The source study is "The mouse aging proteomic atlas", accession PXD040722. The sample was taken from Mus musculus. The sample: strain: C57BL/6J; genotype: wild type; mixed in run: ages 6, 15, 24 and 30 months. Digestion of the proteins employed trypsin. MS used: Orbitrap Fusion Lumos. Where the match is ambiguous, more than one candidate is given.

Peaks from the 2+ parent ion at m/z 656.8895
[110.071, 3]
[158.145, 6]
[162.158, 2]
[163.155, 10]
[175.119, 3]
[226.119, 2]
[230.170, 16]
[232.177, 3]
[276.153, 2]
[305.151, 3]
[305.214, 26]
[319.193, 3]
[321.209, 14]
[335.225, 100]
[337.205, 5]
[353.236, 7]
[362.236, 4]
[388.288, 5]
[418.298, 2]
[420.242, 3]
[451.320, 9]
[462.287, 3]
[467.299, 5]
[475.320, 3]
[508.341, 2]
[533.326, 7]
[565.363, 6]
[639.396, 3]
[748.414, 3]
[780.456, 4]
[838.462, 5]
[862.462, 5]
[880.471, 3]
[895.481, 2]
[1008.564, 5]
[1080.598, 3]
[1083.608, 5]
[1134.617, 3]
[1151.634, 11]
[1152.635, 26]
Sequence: [TMTpro]-GITGDNK[TMTpro] - strong
Calculated mass: 1311.7644 Da | Matched intensity: 18% | Bond coverage: 4 of 6 | Protein: WD repeat-containing protein 19 (Wdr19, Q3UGF1) | Measured neutral mass: 1311.764 Da | Order not fixed by the main ion series: T3-D5
Annotation: 451.320: y(1) +K[TMTpro] | 565.363: y(2) +N | 838.462: y(5) +TGD | 362.236: b(1) +[TMTpro]-G | 475.320: b(2) +I | 748.414: b(5) +TGD | 862.462: b(6) +N | 305.214: tag ion